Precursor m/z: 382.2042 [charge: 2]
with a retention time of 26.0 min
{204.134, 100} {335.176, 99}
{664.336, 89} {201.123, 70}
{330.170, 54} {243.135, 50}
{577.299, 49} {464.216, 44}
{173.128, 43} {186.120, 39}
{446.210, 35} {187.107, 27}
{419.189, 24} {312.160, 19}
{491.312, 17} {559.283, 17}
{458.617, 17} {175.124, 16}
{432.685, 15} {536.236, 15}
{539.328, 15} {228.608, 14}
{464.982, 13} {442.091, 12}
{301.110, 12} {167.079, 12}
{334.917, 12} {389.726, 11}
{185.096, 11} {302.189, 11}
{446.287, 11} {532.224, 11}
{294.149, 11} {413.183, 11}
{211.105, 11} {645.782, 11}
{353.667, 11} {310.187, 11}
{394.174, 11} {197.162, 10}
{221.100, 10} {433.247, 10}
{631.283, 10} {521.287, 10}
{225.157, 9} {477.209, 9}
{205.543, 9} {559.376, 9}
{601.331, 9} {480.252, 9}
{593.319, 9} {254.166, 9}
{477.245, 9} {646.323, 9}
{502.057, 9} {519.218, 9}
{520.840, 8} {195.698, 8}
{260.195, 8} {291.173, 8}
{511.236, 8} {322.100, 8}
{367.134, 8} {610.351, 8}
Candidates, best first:
1. VSLEMGK [99%]
Intensity explained: 35%
Bond coverage: 5 of 6
From protein: Alpha-aminoadipic semialdehyde dehydrogenase (Aldh7a1, Q64057)
Position in protein: 132-138
Species: Rattus norvegicus
Observed mass: 762.394 Da
Order not fixed by the main ion series: G6-K7
Fragment annotation:
204.134,y2+
335.176,y3+
464.216,y4+
577.299,y5+
664.336,y6+
187.107,b2+
446.210,y4-H2O+
646.323,y6-H2O+

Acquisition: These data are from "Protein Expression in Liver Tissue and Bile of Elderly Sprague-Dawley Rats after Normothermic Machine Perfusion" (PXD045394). The material is from Rattus norvegicus. Conditions of this sample: strain: Sprague-Dawley; material: liver tissue. The digestion used trypsin. Instrument: impact II.